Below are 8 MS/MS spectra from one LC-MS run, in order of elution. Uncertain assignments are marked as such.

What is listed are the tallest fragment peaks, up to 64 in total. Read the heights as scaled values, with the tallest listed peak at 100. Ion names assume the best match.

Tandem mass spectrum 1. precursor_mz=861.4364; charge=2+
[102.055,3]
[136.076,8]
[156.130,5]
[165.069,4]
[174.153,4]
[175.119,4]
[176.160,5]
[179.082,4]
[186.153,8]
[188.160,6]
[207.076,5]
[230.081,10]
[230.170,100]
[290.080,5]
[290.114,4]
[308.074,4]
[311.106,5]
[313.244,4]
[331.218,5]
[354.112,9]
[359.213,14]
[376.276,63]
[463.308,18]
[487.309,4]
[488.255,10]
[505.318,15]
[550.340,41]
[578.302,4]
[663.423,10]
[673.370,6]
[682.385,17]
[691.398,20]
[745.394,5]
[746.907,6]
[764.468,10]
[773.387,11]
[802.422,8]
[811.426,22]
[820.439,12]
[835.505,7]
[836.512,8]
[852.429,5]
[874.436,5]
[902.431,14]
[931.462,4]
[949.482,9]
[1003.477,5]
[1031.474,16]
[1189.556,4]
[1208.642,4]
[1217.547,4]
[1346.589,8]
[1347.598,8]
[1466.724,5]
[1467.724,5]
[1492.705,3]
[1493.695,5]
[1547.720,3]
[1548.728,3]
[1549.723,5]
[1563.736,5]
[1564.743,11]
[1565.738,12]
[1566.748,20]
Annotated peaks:
* 230.170 = whole tag
* 376.276 = y1
* 691.398 = y3
* 1031.474 = b6
* 505.318 = y2
* 902.431 = b5
* 359.213 = b1
* 820.439 = y4
* 773.387 = b4
* 488.255 = b2
* 949.482 = y5
* 1347.598 = b8+i
* 1346.589 = b8
* 802.422 = y4-18
* 874.436 = a5
* 331.218 = a1
* 852.429 = precursor-18^2
* 745.394 = a4
* 1003.477 = a6
* 1217.547 = b7
* 1189.556 = a7
* 487.309 = y2-18
* 102.055 = imm. E
Peptide call: (+229.16)-EEGK(+100.02)EEWEK(+229.16)
How sure: 90%

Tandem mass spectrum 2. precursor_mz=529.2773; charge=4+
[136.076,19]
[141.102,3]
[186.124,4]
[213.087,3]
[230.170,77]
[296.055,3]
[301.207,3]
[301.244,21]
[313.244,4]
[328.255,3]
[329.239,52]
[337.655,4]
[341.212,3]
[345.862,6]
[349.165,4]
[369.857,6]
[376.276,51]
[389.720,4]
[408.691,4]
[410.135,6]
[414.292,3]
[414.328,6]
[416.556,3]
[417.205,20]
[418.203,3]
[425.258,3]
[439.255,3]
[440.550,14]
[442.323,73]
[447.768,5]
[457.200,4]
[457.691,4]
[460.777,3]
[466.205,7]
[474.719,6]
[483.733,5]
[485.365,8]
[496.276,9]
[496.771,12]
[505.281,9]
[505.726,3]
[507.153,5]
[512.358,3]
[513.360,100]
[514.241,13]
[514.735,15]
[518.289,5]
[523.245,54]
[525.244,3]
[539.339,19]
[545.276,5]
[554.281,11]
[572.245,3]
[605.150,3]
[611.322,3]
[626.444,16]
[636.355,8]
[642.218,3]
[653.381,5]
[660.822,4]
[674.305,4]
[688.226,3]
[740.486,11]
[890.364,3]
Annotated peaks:
* 513.360 = b3
* 230.170 = whole tag
* 442.323 = b2
* 523.245 = y7^2
* 329.239 = b1
* 376.276 = y1
* 301.244 = a1
* 136.076 = imm. Y
* 539.339 = y2
* 626.444 = b4
* 514.735 = y7-17^2
* 514.241 = y7-18^2
* 740.486 = b5
* 636.355 = y3-17
* 485.365 = a3
* 466.205 = y6-17^2
* 474.719 = y6^2
* 414.328 = a2
* 507.153 = internal-PD(+37.95)AAN
* 653.381 = y3
* 389.720 = y5-17^2
* 572.245 = y8-17^2
* 296.055 = internal-D(+37.95)AA
* 213.087 = internal-DP
Peptide call: (+229.16)-VIAINVDDPDAANYK(+229.16) and a calcium ion in place of two protons (+37.947 Da), position not fixed by the fragments
How sure: 90%

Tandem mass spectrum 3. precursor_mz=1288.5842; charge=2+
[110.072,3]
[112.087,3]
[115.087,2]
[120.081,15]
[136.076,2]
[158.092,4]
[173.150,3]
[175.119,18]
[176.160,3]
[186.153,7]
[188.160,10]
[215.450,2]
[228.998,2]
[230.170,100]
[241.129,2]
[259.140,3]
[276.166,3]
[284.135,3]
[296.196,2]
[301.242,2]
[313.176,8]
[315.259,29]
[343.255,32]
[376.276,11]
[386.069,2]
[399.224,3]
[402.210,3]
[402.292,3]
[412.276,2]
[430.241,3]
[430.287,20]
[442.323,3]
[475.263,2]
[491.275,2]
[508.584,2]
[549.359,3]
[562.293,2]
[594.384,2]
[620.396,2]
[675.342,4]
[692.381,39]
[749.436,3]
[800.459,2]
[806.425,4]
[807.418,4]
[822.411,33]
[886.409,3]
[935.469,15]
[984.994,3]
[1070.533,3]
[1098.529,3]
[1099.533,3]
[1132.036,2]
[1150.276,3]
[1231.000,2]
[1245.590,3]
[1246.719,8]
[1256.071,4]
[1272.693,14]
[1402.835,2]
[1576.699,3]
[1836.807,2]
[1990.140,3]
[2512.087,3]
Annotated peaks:
* 230.170 = whole tag
* 692.381 = b4
* 822.411 = y8-64
* 343.255 = b1
* 315.259 = a1
* 430.287 = b2
* 175.119 = y1
* 935.469 = b6
* 120.081 = imm. F
* 806.425 = b5
* 675.342 = y7-64
* 158.092 = y1-17
* 276.166 = y2
* 430.241 = y4-64
* 886.409 = y8
* 1070.533 = a7
* 402.292 = a2
* 1576.699 = y14-64
* 549.359 = a3
* 259.140 = y2-17
* 1099.533 = b7+i
* 1245.590 = b8
* 1098.529 = b7
* 112.087 = imm. R-17
* 412.276 = b2-18
* 136.076 = imm. Y
Peptide call: (+229.16)-ISFDNEYFNQSDFSSAAM(+15.99)TR with an M+1 precursor
How sure: 98%

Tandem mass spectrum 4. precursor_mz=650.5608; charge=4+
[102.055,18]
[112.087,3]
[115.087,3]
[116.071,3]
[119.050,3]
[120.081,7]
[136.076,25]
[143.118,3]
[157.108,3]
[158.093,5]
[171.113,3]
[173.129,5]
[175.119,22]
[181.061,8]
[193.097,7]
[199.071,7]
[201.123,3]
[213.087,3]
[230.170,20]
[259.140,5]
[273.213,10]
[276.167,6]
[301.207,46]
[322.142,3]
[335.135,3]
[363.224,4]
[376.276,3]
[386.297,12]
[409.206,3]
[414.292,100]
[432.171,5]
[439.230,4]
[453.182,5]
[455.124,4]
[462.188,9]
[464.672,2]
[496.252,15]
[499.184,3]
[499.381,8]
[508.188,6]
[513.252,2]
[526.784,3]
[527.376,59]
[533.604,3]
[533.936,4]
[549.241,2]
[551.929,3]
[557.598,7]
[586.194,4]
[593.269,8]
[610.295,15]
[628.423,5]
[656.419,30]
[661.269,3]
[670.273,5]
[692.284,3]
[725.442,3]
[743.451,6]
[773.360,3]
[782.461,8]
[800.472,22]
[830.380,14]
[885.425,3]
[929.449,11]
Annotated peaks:
* 414.292 = b2
* 527.376 = b3
* 301.207 = b1
* 656.419 = b4
* 136.076 = imm. Y
* 800.472 = b6
* 175.119 = y1
* 230.170 = whole tag
* 102.055 = imm. E
* 610.295 = y5
* 496.252 = y4
* 830.380 = y7
* 386.297 = a2
* 929.449 = y8
* 273.213 = a1
* 593.269 = y5-17
* 499.381 = a3
* 782.461 = b6-18
* 120.081 = imm. F
* 743.451 = b5
* 276.167 = y2
* 259.140 = y2-17
* 158.093 = y1-17
* 628.423 = a4
* 439.230 = y3
* 725.442 = b5-18
* 112.087 = imm. R-17
* 773.360 = y6
* 143.118 = internal-GL-28
* 335.135 = internal-GYN
* 322.142 = internal-GYT
* 171.113 = internal-GL
* 157.108 = y1-18
Peptide call: (+229.16)-ALIESGLGTDFSPDVGYNGYTR, carrying a calcium ion in place of two protons (+37.947 Da) at an undetermined site
How sure: 90%

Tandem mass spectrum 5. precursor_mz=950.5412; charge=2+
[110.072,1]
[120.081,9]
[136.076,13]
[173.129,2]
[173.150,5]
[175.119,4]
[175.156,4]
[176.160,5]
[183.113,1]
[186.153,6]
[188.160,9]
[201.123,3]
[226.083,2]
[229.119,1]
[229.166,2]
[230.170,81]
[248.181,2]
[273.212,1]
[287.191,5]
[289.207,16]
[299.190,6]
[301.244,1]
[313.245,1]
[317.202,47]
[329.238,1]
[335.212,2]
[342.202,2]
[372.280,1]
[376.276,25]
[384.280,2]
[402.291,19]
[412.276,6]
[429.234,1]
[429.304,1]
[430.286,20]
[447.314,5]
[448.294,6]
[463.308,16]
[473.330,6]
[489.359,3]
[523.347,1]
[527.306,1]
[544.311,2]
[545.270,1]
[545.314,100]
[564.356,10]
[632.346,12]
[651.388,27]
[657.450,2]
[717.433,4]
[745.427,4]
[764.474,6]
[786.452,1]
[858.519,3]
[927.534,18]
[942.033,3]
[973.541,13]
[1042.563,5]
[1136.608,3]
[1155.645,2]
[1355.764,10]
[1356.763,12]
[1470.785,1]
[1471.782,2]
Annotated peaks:
* 545.314 = b3
* 230.170 = whole tag
* 317.202 = b1
* 651.388 = y4
* 376.276 = y1
* 430.286 = b2
* 402.291 = a2
* 927.534 = y6
* 463.308 = y2
* 289.207 = a1
* 136.076 = imm. Y
* 973.541 = b7
* 1356.763 = y10+i
* 632.346 = b4
* 1355.764 = y10
* 564.356 = y3
* 412.276 = b2-18
* 764.474 = y5
* 1042.563 = y7
* 745.427 = b5
* 717.433 = a5
* 942.033 = precursor-17^2
* 201.123 = internal-SI
* 1136.608 = b8
* 858.519 = b6
* 1155.645 = y8
* 173.129 = internal-SI-28
* 342.202 = internal-ILD
* 1471.782 = y11+i
* 183.113 = internal-SI-18
* 429.234 = internal-IN(+0.98)SI
* 1470.785 = y11
* 527.306 = b3-18
* 229.119 = internal-IN(+0.98)
Peptide call: (+229.16)-SIN(+0.98)SILDYISTSK(+229.16)
How sure: 99%

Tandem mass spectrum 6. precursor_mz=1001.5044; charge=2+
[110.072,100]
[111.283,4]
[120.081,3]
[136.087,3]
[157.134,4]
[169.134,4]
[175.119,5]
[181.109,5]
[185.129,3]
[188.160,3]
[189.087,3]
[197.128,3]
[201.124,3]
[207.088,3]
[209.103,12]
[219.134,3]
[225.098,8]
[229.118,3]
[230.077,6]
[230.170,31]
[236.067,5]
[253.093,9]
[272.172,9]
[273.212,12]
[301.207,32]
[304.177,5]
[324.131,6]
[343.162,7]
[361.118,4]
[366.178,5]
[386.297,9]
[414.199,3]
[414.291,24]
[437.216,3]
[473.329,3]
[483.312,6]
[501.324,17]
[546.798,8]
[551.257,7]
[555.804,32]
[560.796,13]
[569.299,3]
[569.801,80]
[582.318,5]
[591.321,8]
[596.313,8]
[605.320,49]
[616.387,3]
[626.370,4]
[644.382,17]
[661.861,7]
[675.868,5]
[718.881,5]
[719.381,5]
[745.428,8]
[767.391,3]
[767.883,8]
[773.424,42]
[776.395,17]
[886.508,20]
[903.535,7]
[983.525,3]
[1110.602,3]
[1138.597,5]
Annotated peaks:
* 110.072 = imm. H
* 569.801 = b8^2
* 605.320 = b9^2
* 773.424 = b5
* 301.207 = b1
* 230.170 = whole tag
* 414.291 = b2
* 886.508 = b6
* 644.382 = b4
* 501.324 = b3
* 776.395 = b12^2
* 560.796 = b8-18^2
* 273.212 = a1
* 209.103 = internal-HA
* 253.093 = internal-DH
* 386.297 = a2
* 596.313 = b9-18^2
* 745.428 = a5
* 767.883 = b12-17^2
* 225.098 = internal-DH-28
* 343.162 = internal-LND
* 661.861 = b10^2
* 324.131 = internal-DHA
* 230.077 = internal-ND
* 483.312 = b3-18
* 719.381 = b11^2+i
* 1138.597 = b8
* 718.881 = b11^2
* 181.109 = internal-HA-28
* 366.178 = internal-LDH
* 626.370 = b4-18
* 157.134 = internal-AL-28
* 361.118 = internal-NDM
* 473.329 = a3
* 767.391 = b12-18^2
* 983.525 = b7-18
* 185.129 = internal-AL
* 616.387 = a4
* 229.118 = internal-LD
* 219.134 = y2
* 189.087 = internal-TS
* 437.216 = internal-LDHA
* 414.199 = internal-ALND
* 201.124 = y2-18
* 1110.602 = a8
Peptide call: (+229.16)-AISE(+14.02)ELDHALNDMTSI
How sure: 90%

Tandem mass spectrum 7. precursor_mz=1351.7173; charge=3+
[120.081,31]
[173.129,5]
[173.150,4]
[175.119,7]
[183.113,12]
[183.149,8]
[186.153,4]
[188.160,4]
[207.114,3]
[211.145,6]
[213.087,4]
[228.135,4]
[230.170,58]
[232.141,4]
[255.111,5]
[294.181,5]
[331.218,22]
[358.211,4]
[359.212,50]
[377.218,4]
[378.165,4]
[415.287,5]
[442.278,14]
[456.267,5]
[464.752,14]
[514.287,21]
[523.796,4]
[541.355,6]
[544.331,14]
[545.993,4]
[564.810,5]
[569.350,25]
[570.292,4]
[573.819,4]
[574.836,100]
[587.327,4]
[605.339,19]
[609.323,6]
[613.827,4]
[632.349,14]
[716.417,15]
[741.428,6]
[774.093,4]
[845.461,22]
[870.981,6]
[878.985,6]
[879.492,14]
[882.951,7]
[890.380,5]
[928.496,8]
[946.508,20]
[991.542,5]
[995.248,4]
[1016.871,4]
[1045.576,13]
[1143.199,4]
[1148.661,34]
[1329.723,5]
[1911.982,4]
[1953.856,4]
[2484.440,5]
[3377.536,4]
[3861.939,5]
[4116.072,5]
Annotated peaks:
* 574.836 = y8^2
* 230.170 = whole tag
* 359.212 = b1
* 1148.661 = y8
* 120.081 = imm. F
* 569.350 = b3
* 331.218 = a1
* 845.461 = b5
* 946.508 = b6
* 605.339 = y5
* 716.417 = b4
* 442.278 = y4
* 632.349 = y9^2
* 879.492 = y14^2+i
* 544.331 = internal-GK(+229.16)E
* 1045.576 = b7
* 183.149 = internal-PL-28
* 928.496 = b6-18
* 175.119 = y1
* 211.145 = internal-PL
* 878.985 = y14^2
* 609.323 = internal-PPVTVN(+0.98)
* 541.355 = a3
* 456.267 = b2
* 415.287 = internal-GK(+229.16)
* 294.181 = internal-PPV
* 358.211 = internal-PLF
* 378.165 = internal-FET
* 228.135 = internal-NL
* 232.141 = y2
Peptide call: (+229.16)-EPLFETVTSLDSFGNLEVSPPVTVN(+0.98)GK(+229.16)EYPLGR with an M+2 precursor
How sure: 90%

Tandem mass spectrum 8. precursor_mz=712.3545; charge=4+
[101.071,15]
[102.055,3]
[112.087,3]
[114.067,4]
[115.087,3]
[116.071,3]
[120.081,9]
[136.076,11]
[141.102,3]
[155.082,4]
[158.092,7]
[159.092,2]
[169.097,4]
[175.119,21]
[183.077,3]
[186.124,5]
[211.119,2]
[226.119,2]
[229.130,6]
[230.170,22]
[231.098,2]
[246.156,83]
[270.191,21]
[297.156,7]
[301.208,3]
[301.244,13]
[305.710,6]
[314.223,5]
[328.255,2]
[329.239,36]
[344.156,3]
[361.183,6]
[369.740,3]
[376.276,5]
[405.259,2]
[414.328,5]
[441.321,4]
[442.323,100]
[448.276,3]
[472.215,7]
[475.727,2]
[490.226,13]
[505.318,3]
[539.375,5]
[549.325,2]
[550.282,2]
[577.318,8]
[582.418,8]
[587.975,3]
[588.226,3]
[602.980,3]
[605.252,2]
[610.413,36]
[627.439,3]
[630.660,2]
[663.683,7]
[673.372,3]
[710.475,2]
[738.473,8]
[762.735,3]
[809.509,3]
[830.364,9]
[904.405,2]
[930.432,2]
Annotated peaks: no assignments
Peptide call: no confident match

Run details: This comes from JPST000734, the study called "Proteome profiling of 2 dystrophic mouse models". This one is from Mus musculus. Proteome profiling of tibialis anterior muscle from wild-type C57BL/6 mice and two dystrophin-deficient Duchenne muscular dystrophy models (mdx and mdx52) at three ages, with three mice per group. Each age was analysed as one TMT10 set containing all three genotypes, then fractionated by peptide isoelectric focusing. Enzyme used for proteolysis: trypsin. For these measurements the instrument was Q Exactive and fragmentation was done by HCD.